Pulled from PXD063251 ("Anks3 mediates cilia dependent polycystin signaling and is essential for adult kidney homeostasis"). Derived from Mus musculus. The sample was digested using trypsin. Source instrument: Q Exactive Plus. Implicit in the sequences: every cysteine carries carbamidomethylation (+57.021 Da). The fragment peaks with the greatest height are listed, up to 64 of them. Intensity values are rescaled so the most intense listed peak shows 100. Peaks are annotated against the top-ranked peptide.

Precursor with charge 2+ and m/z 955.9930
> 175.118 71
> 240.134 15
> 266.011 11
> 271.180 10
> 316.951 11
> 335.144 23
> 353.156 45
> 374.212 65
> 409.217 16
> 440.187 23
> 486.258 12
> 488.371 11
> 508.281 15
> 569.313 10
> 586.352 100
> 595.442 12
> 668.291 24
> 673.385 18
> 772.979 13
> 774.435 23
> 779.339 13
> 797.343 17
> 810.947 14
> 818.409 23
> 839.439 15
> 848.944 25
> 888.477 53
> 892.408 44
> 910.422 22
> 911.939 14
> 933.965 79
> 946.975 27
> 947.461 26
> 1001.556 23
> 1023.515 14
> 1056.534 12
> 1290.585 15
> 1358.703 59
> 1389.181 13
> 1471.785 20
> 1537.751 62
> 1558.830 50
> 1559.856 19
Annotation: 586.352 -> y5+; 673.385 -> y6+ +S; 774.435 -> y7+ +T; 888.477 -> y8+ +N; 1001.556 -> y9+ +I; 1358.703 -> y12+ +DEL; 1471.785 -> y13+ +L; 1558.830 -> y14+ +S; 353.156 -> b3+ +SQH; 440.187 -> b4+ +S; 668.291 -> b6+ +LD; 797.343 -> b7+ +E; 910.422 -> b8+ +L; 1023.515 -> b9+ +I; 839.439 -> y15-H2O++; 335.144 -> b3-H2O+; 779.339 -> b7-H2O+; 892.408 -> b8-H2O+; 946.975 -> precursor-H2O++
Candidate peptides:
1. SQHSLDELINTSPQTIK, 99%
PTMs: none
Formula: C81H135N23O30
Calculated monoisotopic mass: 1909.9745 Da
Mass error: -1.6 ppm
Explained intensity: 52%
Backbone bonds with an ion: 10 of 16
Precursor neutral mass: 1909.971 Da
Termini: one end was not made by the enzyme
Stretches of unproven order: S1-H3, P13-K17